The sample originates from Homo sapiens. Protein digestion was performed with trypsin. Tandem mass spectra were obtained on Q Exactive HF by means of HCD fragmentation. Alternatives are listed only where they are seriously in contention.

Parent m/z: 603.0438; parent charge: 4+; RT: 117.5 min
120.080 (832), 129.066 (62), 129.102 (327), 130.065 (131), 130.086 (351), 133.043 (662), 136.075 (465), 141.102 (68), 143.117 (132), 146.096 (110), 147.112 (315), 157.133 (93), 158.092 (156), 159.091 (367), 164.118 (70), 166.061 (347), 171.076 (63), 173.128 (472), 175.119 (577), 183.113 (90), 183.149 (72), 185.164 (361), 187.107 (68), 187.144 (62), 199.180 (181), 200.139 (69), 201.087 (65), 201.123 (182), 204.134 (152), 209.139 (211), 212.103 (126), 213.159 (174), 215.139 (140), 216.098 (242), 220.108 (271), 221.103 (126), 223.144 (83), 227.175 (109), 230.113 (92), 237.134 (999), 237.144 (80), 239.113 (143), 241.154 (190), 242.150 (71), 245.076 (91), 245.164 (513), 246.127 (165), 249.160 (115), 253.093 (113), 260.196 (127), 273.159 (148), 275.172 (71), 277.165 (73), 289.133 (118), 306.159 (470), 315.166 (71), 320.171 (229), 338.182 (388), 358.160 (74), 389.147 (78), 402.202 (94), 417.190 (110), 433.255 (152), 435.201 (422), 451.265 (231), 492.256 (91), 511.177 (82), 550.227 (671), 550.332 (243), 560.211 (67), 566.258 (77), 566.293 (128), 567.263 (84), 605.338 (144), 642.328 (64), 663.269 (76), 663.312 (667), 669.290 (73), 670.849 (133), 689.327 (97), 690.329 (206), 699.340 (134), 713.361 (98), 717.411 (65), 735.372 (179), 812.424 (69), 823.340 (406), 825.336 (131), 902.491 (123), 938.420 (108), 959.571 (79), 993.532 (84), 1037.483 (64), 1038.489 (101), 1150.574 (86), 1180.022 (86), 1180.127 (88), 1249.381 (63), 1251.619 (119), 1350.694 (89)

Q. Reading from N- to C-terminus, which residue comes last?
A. R, arginine.

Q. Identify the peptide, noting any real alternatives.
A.
* VHTIVISVQHDEEVC[+57.0215]LDEMR | 0.99

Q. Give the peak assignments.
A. 133.043 (imm C(cam)), 158.092 (y1-NH3), 175.119 (y1), 209.139 (a2), 237.134 (b2), 289.133 (y2-NH3), 306.159 (y2), 315.166 (int. SVQ), 320.171 (b3-H2O), 338.182 (b3), 358.160 (int. EEV), 389.147 (int. EVC[+57.0215]), 417.190 (y3-H2O), 433.255 (b4-H2O), 435.201 (y3), 451.265 (b4), 511.177 (int. HDEE), 550.227 (y4), 550.332 (b5), 663.312 (y5), 670.849 (b12-H2O^2), 735.372 (b13-H2O^2), 823.340 (y6), 959.571 (b9-H2O)

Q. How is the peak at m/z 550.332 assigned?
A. The peak at m/z 550.332 is assigned to b5, which represents the first 5 residues (VHTIV), charge 1+.